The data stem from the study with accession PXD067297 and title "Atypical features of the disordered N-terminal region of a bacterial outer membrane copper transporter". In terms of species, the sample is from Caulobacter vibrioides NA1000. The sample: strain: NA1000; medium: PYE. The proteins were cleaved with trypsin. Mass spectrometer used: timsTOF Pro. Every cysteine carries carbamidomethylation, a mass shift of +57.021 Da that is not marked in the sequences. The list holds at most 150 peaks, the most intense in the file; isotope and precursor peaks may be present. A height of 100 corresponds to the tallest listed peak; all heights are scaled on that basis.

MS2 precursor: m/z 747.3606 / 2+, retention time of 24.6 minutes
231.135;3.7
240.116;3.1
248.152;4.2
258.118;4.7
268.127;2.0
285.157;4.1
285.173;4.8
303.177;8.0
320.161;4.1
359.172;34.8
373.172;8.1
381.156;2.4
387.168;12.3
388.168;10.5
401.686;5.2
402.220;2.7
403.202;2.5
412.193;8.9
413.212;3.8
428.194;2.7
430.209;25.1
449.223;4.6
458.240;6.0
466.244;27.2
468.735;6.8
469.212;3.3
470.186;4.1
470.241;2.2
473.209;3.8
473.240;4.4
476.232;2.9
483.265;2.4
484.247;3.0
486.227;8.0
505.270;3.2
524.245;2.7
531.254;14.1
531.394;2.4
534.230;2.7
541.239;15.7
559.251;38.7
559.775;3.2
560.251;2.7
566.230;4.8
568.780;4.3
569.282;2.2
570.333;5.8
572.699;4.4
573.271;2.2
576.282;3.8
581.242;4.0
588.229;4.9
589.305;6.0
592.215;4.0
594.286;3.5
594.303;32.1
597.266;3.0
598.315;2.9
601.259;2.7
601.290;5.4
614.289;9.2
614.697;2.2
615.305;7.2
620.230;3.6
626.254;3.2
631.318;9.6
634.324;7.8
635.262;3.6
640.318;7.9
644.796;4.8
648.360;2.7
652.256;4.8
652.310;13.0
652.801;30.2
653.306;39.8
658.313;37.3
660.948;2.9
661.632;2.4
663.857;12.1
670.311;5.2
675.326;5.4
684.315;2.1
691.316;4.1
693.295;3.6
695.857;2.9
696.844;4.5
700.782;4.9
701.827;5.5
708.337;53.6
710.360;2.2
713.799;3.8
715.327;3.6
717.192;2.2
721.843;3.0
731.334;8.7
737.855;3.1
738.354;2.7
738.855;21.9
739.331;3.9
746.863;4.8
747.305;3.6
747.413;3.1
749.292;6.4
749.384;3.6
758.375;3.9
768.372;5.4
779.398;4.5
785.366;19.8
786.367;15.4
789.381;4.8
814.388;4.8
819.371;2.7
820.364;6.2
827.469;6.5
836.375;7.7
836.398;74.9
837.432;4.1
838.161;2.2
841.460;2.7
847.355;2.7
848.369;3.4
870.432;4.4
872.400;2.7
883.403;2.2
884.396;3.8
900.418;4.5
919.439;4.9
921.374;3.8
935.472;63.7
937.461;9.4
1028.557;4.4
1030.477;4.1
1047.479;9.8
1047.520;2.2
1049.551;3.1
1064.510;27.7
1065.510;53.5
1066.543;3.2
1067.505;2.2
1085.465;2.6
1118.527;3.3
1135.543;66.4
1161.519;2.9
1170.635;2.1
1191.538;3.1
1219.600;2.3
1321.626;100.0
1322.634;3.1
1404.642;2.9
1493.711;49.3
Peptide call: TAWAEVQNQYQR [99%]
Modified residues: none
Theoretical neutral mass: 1492.7059 Da
Precursor mass error: +0.5 ppm
Bond coverage: 10 of 11
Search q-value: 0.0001
Protein match: LemA protein (CCNA_03568, A0A0H3CDF3)
Precursor neutral mass: 1492.707 Da
Peak identities: 303.177 (y2), 359.172 (b3), 387.168 (internal WAE), 412.193 (b4-H2O), 430.209 (b4), 449.223 (y3-NH3), 466.244 (y3), 524.245 (y8-NH3++), 531.254 (a5), 534.230 (internal QNQY), 541.239 (b5-H2O), 559.251 (b5), 559.775 (y9-NH3++), 560.251 (b5 isotope), 594.303 (y4), 640.318 (b6-H2O), 652.310 (y10-H2O++), 652.801 (y10-NH3++), 653.306 (y10-NH3++ isotope), 658.313 (b6), 691.316 (y5-NH3), 696.844 (y11++), 708.337 (y5), 738.855 (prec-NH3++), 768.372 (b7-H2O), 819.371 (y6-NH3), 836.398 (y6), 883.403 (b8-NH3), 900.418 (b8), 935.472 (y7), 1047.479 (y8-NH3), 1064.510 (y8), 1118.527 (y9-NH3), 1135.543 (y9), 1191.538 (b10), 1321.626 (y10), 1322.634 (y10 isotope), 1493.711 (prec)